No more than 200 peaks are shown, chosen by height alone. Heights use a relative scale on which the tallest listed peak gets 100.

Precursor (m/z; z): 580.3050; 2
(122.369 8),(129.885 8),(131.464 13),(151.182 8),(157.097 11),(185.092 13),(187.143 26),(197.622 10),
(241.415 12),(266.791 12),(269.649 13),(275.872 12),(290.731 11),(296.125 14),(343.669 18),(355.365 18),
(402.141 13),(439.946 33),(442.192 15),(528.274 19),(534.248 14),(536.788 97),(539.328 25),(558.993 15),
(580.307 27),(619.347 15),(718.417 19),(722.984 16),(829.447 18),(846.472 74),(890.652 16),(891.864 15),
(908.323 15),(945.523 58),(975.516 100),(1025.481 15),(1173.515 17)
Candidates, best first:
1) SPEQVLEMVK (99%)
Cleavages seen: 5 of 9
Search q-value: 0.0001
Order not shown by the fragments: L6-K10
Peak assignments: 619.347 y5; 718.417 y6; 846.472 y7; 975.516 y8; 536.788 y9²⁺; 185.092 b2; 442.192 b4; 829.447 y7-NH3; 528.274 y9-NH3²⁺; 296.125 b3-H2O; 157.097 a2; 580.307 p²⁺

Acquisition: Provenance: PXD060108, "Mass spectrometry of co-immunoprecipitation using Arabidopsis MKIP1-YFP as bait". The sample comes from Arabidopsis thaliana. Sample details: strain: Col-0; extract: anti-YFP co-immunoprecipitate. Digestion was done with trypsin. Tandem mass spectra were obtained on Q Exactive. Note that fragments of known charge are reported as if singly charged.